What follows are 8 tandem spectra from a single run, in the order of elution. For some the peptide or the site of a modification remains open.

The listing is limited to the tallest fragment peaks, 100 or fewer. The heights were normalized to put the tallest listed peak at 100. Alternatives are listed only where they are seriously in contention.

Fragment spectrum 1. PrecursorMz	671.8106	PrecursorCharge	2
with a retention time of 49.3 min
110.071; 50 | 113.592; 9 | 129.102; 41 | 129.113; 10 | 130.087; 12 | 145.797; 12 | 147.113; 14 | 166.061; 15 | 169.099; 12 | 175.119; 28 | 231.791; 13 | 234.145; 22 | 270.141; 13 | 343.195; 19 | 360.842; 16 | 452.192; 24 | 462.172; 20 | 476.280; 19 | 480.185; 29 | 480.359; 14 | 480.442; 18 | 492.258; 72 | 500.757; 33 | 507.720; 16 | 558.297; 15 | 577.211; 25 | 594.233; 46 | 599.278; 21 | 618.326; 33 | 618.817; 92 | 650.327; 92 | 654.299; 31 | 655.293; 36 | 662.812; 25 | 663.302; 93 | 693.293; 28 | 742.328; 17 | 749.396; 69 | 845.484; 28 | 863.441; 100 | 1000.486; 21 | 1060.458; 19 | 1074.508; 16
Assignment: [+27.9949]-EANHNVSAPYGR
Match confidence: 75%
Alternative assignments: anything else, probability 25%
Peak labels: immonium H = 110.07, immonium R = 129.11, int AP = 169.10, y1 = 175.12, a4 = 452.19, b4-H2O = 462.17, b4 = 480.19, y4 = 492.26, y9 2+ = 500.76, b5 = 594.23, y6 = 650.33, parent-H2O 2+ = 662.81, parent-NH3 2+ = 663.30, b6 = 693.29, y7 = 749.40, y8 = 863.44

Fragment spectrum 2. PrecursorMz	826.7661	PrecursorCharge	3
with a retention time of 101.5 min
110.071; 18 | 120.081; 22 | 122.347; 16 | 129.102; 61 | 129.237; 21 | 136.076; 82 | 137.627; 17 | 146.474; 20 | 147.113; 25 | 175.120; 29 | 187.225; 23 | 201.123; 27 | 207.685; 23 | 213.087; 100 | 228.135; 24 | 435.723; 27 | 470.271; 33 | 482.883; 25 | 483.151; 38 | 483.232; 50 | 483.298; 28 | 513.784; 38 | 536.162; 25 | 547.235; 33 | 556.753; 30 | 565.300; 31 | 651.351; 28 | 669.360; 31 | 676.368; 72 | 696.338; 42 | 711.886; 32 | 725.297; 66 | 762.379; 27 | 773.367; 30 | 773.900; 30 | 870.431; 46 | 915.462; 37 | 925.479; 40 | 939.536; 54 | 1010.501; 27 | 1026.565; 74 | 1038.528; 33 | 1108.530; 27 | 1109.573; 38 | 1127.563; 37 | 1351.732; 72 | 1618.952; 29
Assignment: [+27.9949]-IKGGADVSGGVSAPDISLGEGHLSVK
Match confidence: 35%
Alternative assignments: anything else, probability 65%
Peak labels: immonium H = 110.07, y1-H2O = 129.10, y1 = 147.11, int IS = 201.12, int PD = 213.09, b5 2+ = 228.14, b10 2+ = 435.72, y9 2+ = 470.27, y10 2+ = 513.78, b7-H2O = 651.35, b7 = 669.36, y13 2+ = 676.37, y14 2+ = 711.89, b10 = 870.43, y9 = 939.54, y10 = 1026.57, b12-H2O = 1038.53, b13-H2O = 1109.57, b13 = 1127.56, y13 = 1351.73

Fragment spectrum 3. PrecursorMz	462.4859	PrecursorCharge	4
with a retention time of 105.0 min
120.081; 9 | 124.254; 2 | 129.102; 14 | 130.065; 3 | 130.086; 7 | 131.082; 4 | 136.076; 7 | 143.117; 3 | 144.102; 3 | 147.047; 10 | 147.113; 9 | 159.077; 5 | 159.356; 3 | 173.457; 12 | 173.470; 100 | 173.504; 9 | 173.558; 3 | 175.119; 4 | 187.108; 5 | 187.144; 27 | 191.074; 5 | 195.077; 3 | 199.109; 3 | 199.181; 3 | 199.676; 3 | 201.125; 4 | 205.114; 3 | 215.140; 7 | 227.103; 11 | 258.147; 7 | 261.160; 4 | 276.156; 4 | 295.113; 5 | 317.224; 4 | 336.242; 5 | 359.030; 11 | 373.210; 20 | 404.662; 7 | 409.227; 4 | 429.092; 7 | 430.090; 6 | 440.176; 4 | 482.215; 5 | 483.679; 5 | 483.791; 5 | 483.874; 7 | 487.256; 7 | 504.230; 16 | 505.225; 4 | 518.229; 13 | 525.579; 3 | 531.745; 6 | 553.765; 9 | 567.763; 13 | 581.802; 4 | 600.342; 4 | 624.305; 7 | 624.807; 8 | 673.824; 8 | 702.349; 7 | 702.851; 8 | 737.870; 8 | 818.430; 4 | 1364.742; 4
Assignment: TLASAGGPDNLVLLNPEK, carrying a calcium ion in place of two protons (+37.947 Da) at an undetermined site
Match confidence: 90%
Species: Homo sapiens
Peak labels: y1-H2O = 129.10, y1-NH3 = 130.09, y1 = 147.11, y3 2+ = 187.11, a2 = 187.14, b2 = 215.14, y2-H2O = 258.15, y2 = 276.16, b4 = 373.21, y4 = 487.26, y5 = 600.34, y12 2+ = 673.82, y13 2+ = 702.35, y13 2+ M+1 = 702.85, y14 2+ = 737.87

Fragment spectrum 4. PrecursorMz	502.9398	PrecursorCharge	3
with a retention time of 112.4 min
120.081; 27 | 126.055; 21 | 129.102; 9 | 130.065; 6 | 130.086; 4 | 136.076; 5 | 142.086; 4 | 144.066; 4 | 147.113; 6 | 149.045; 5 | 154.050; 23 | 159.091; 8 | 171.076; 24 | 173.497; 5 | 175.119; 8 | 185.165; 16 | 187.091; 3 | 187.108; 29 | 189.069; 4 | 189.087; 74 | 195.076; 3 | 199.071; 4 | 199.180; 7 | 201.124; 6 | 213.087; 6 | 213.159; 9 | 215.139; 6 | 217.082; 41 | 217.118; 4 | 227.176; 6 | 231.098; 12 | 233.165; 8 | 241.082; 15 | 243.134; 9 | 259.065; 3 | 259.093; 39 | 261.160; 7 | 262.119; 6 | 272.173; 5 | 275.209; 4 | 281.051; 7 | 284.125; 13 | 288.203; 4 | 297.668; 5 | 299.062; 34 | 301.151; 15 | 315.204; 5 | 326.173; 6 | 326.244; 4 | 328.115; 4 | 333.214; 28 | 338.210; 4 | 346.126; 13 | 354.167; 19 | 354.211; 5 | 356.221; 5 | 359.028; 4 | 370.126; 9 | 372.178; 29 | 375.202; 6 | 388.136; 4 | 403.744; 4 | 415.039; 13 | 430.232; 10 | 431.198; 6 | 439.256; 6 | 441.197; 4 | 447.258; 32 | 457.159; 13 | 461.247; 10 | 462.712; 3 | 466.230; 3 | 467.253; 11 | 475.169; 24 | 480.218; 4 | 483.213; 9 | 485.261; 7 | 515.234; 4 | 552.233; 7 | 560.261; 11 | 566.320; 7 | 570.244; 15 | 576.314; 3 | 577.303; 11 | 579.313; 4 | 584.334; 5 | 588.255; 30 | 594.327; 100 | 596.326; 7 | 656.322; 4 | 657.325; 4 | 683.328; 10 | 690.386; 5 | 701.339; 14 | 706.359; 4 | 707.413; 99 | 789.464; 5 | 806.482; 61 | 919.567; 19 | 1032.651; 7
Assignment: SEEELLVIFNK[+58.0055]K
Match confidence: 75%
Alternative assignments: anything else, probability 25%
Peak labels: immonium F = 120.08, y1-H2O = 129.10, y1-NH3 = 130.09, y1 = 147.11, int LV-CO = 185.17, a2 = 189.09, b2-H2O = 199.07, int LL-CO = 199.18, int LV = 213.16, int EL-CO = 215.14, b2 = 217.08, int LL = 227.18, int EE-CO = 231.10, int IF-CO = 233.17, int EE-H2O = 241.08, int EL = 243.13, int EE = 259.09, int IF = 261.16, int FN = 262.12, y4 2+ = 297.67, int NK[+58.0055] = 301.15, y2-H2O = 315.20, int LLV = 326.24, b3-H2O = 328.12, y2 = 333.21, int ELL-H2O = 338.21, b3 = 346.13, int EEL-H2O = 354.17, y5 2+ = 354.21, int ELL = 356.22, int EEE-H2O = 370.13, int EEL = 372.18, int IFN = 375.20, int EEE = 388.14, y6 2+ = 403.74, y3-NH3 = 430.23, y3 = 447.26, b4-H2O = 457.16, b4 = 475.17, int EELL = 485.26, a5 = 560.26, b5-H2O = 570.24, y4-H2O = 576.31, y4-NH3 = 577.30, b5 = 588.26, y4 = 594.33, b6-H2O = 683.33, y5-NH3 = 690.39, b6 = 701.34, y5 = 707.41, y6 = 806.48, y7 = 919.57, y8 = 1032.65

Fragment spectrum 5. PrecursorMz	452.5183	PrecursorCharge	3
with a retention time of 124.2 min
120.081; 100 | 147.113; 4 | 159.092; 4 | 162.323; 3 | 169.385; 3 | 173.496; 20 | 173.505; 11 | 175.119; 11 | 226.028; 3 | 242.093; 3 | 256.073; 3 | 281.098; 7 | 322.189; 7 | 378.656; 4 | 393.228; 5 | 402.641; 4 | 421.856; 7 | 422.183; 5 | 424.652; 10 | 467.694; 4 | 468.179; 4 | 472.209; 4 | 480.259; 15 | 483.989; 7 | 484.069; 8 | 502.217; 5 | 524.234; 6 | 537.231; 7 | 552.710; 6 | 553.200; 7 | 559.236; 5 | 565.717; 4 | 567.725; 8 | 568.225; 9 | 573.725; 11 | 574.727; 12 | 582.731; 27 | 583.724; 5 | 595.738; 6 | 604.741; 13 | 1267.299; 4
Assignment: FC[+58.0055]IWTESAFR with a calcium ion in place of two protons (+37.947 Da); the site is not settled
Match confidence: 90%
Species: Homo sapiens
Peak labels: immonium F = 120.08, immonium W = 159.09, y1 = 175.12, a2 = 281.10, y2 = 322.19, y3 = 393.23, y7 2+ = 467.69, y4 = 480.26, y8 2+ = 524.23, y9-H2O 2+ = 595.74, y9 2+ = 604.74

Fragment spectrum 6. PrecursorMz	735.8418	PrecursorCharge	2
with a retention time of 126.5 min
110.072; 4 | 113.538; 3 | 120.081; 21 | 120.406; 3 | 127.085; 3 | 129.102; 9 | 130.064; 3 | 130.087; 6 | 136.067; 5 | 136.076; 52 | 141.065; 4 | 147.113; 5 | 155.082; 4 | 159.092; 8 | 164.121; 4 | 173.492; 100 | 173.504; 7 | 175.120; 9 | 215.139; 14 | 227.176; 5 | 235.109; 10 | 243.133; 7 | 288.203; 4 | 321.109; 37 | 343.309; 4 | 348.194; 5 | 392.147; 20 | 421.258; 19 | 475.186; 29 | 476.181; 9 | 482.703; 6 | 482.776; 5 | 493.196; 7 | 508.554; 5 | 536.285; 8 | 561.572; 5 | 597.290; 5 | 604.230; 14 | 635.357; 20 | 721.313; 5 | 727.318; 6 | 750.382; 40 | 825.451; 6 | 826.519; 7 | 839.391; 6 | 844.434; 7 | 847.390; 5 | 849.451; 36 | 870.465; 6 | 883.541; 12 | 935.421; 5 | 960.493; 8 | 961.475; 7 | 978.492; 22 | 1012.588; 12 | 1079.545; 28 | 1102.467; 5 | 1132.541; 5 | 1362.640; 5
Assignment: [+27.9949]-EYATEVDVDFVR
Match confidence: 90%
Precursor mass error: +1.1 ppm; Stretches of unproven order: E1-Y2, F10-V11
Peak labels: immonium F = 120.08, immonium Y = 136.08, y1 = 175.12, int YA = 235.11, b2 = 321.11, b3 = 392.15, y3 = 421.26, b4-H2O = 475.19, b4 = 493.20, y4 = 536.29, b5-H2O = 604.23, y5 = 635.36, b6 = 721.31, y6 = 750.38, y7 = 849.45, y8-H2O = 960.49, y8-NH3 = 961.48, y8 = 978.49, y9 = 1079.55

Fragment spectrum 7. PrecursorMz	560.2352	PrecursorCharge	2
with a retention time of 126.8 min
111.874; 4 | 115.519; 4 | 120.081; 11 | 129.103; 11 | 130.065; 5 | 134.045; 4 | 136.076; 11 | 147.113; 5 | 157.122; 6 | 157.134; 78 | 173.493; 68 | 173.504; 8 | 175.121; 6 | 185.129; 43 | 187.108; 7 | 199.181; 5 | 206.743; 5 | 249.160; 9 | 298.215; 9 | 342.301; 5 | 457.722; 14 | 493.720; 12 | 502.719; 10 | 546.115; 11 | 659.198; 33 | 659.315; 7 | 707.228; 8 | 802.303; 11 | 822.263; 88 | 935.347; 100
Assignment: ALLYLC[+58.0055]GGDD + a sodium ion in place of a proton (+21.982 Da) (site open)
Match confidence: 90%
Peak labels: y1 = 134.05, immonium Y = 136.08, a2 = 157.13, b2 = 185.13, b3 = 298.22, y5 = 546.12, y6 = 659.20, y7 = 822.26, y8 = 935.35

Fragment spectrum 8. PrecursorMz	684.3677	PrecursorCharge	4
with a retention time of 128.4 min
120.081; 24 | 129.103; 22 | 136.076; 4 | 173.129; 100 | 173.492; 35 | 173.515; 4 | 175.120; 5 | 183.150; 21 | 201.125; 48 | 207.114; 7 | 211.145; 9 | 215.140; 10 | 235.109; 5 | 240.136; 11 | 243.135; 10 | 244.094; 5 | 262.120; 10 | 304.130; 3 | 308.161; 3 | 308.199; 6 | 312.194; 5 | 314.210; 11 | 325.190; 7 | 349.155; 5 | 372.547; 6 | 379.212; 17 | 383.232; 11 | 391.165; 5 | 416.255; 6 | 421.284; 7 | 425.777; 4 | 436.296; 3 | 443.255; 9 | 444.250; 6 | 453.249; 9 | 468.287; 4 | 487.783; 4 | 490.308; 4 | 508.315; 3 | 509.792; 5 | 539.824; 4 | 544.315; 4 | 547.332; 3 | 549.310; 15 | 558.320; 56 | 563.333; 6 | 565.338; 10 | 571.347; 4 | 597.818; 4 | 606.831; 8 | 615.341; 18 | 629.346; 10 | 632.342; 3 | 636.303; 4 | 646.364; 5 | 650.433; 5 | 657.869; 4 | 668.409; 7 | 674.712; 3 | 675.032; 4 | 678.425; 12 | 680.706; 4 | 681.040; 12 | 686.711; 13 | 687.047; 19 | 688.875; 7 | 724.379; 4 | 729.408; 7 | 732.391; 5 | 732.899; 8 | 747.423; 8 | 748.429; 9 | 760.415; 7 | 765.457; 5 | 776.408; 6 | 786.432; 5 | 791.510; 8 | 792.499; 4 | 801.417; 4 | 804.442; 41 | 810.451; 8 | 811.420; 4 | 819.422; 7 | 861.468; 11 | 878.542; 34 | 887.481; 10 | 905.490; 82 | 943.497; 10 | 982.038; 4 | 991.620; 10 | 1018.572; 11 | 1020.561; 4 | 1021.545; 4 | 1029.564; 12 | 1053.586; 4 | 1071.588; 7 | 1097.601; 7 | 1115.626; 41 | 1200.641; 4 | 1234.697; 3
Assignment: not identified

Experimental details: Origin (species): Homo sapiens. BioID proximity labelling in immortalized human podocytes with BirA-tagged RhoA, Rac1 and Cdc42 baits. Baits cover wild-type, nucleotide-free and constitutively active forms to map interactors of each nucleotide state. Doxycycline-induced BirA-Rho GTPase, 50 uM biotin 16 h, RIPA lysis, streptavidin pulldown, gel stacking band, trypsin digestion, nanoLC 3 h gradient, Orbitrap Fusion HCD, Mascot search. Sample details: material: immortalized podocytes, streptavidin pulldown; treatment: BioID bait Rac1; genotype: nucleotide-free mutant. The digest was prepared with trypsin. Acquisition instrument: Orbitrap Fusion.